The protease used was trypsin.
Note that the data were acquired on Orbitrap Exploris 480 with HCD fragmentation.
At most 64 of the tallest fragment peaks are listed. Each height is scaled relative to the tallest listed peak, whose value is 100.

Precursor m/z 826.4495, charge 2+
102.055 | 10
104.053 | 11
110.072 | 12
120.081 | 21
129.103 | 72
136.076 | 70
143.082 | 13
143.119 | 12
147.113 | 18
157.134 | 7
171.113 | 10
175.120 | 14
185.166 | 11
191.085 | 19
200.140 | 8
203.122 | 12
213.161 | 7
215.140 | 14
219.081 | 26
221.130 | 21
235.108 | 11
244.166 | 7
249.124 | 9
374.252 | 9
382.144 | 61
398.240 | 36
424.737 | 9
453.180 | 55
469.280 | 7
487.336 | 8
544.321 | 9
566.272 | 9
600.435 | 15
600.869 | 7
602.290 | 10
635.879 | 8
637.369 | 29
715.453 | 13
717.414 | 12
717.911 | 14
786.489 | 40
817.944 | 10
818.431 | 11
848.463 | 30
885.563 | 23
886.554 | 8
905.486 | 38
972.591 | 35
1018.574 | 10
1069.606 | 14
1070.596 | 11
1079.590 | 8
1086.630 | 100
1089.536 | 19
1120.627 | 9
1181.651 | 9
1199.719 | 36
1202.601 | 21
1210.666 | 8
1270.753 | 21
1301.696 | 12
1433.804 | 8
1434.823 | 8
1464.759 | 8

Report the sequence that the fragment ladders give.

Given a precursor m/z of 826.4495 and a charge of 2+, the neutral mass equals 1650.884 Da.

y series, C-terminal end first, starting from the mass of water plus a proton (19.018):
y1 175.120: +156.102 = R
y3 374.252: +199.132 = perhaps A + K (order unknown)
y4 487.336: +113.084 = L/I
y6 715.453: +228.117 = perhaps D + L/I, or E + V (order unknown)
y7 786.489: +71.036 = A
y8 885.563: +99.074 = V
y9 972.591: +87.028 = S
y10 1086.630: +114.039 = N
y11 1199.719: +113.089 = L/I
y12 1270.753: +71.034 = A
y13 1433.804: +163.051 = Y
Intact peptide (MH+) less the final y ion: 218.09 = perhaps A + F, or A + M(+15.99), or M + S (order unknown)

b fragments, read from the N-terminus, starting with one proton (1.007):
b2 219.081: +218.074 = perhaps A + M(+15.99), or M + S (order unknown)
b3 382.144: +163.063 = Y
b4 453.180: +71.036 = A
b5 566.272: +113.092 = L/I

From these steps alone: [gap 218.074]YALNSVA[gap 228.117]L[gap 199.132]R. L = Leu or Ile.

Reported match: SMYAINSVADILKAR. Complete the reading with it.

The gap of 218.074 is SM, calculated 218.073.
The gap of 228.117 is DI, calculated 228.111.
The gap of 199.132 is KA, calculated 199.132.
Peptide mass: 1650.876 Da (calculated).

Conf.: 0.99
Peak annotations: y_10 1086.63, imm. Y 136.08, b_3 382.14, b_4 453.18, y_7 786.49, y_11 1199.72, y_9 972.59, b_2 219.08, y_8 885.56, y_12 1270.75, a_2 191.09, y_1 175.12, y_13²⁺ iso1 717.91, y_10-NH3 1069.61, y_6 715.45, int(VA-CO) 143.12, y_13²⁺ 717.41, imm. M 104.05, int(YA) 235.11, parent-NH3²⁺ 817.94, int(VA) 171.11, b_5 566.27, y_3 374.25, y_12²⁺ 635.88, int(KA) 200.14, y_13 1433.80, y_4 487.34